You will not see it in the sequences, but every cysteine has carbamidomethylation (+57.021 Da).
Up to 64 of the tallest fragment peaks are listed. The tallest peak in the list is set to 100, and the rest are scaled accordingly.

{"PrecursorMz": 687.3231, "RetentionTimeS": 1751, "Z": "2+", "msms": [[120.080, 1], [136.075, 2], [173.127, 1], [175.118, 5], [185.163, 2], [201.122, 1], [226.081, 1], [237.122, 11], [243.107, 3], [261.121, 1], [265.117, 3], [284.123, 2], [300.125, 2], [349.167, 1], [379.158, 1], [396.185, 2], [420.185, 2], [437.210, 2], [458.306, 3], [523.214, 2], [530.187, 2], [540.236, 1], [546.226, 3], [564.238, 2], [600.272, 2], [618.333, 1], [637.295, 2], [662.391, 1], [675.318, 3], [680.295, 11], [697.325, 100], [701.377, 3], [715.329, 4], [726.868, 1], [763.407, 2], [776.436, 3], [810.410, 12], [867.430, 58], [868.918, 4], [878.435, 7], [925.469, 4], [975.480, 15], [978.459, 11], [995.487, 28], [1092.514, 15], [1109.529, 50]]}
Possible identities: {"TYNQGIPYFDR": "99%"}
Mods: none
Calculated mass: 1372.6412 Da
Intensity explained: 79%
Cleavages seen: 8 of 10
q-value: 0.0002
Protein match: NADH dehydrogenase subunit 7 (PPAR00522_LOCUS17331, A0A7S0VKR5)
Measured neutral mass: 1372.632 Da
Stretches of unproven order: T1-Y2, F9-D10
Peak identities: immonium F = 120.080; immonium Y = 136.075; y1 = 175.118; a2 = 237.122; internal NQ = 243.107; internal PY = 261.121; b2 = 265.117; y5(2+) = 349.167; b3 = 379.158; y3-NH3 = 420.185; y3 = 437.210; internal PYFD = 523.214; b5-H2O = 546.226; b5 = 564.238; y4 = 600.272; y5-NH3 = 680.295; y5 = 697.325; y6 = 810.410; y7 = 867.430; y8-NH3 = 978.459; y8 = 995.487; y9 = 1109.529

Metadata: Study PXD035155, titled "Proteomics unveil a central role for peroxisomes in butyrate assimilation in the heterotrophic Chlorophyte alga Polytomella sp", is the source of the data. In terms of species, the sample is from Polytomella sp. SAG 198.80. Sample conditions: strain: SAG 198.80; material: cells; medium: HAP medium with acetate (1 gC/L); time: exponential growth phase. For digestion, trypsin was used. The experiment used Q Exactive HF as its mass spectrometer.